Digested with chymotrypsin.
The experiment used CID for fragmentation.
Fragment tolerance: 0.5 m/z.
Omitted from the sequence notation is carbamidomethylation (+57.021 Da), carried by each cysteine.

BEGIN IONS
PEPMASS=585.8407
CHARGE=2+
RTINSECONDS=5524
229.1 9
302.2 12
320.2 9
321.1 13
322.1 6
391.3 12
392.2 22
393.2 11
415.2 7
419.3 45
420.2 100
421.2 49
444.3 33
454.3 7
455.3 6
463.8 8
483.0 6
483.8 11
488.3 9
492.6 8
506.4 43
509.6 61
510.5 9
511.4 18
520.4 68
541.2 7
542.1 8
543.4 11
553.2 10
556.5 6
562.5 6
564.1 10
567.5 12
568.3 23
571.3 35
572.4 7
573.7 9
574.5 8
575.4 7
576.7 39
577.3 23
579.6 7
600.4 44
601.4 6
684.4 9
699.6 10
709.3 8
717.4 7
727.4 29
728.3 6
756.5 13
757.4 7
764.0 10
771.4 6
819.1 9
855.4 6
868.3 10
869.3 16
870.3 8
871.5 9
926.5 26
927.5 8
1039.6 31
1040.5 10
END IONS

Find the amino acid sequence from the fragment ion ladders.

Given a precursor m/z of 585.8407 and a charge of 2+, the neutral mass equals 1169.667 Da.

With water plus a proton (19.018) as the starting point, the y ladder from the C-terminus reads:
y? 444.3: +425.3 = a stretch that the mass alone does not identify
y? 543.4: +99.1 = V
y? 600.4: +57.0 = G
y? 699.6: +99.2 = V
y? 756.5: +56.9 = G
y? 871.5: +115.0 = D
Step from the last y ion to MH+: 299.2 = a gap that could be L/I + W

b ladder, starting at 1.007 for a proton, read from the N-terminus:
b? 415.2: +414.2 = a stretch that the mass alone does not identify
b? 571.3: +156.1 = a gap that could be R, or G + V
b? 727.4: +156.1 = a gap that could be R, or G + V
b? 855.4: +128.0 = K/Q
b? 926.5: +71.1 = A
b? 1039.6: +113.1 = L/I
(MH+ - H2O) less the final b ion: 113.1 = L/I

Partial sequence: [299.2 Da]DGVGV(K/Q)ALL. Any L could be I.

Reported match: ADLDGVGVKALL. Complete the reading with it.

The gap of 299.2 is ADL, calculated 299.148.
The whole peptide comes to 1169.666 Da, against 1169.667 measured.

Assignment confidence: 99%
Annotated peaks:
- y_4, 444.3
- y_5, 543.4
- y_6, 600.4
- y_7, 699.6
- y_8, 756.5
- y_9, 871.5
- b_4, 415.2
- b_6, 571.3
- b_8, 727.4
- b_9, 855.4
- b_10, 926.5
- b_10^2, 463.8
- b_11, 1039.6
- b_11^2, 520.4
- b_5-H2O, 454.3
- b_6-H2O, 553.2
- b_8-H2O, 709.3
- p-H2O^2, 576.7
- b_6 M+1, 572.4
- y_6 M+1, 601.4
- b_8 M+1, 728.3
- y_8 M+1, 757.4
- b_10 M+1, 927.5
- b_11 M+1, 1040.5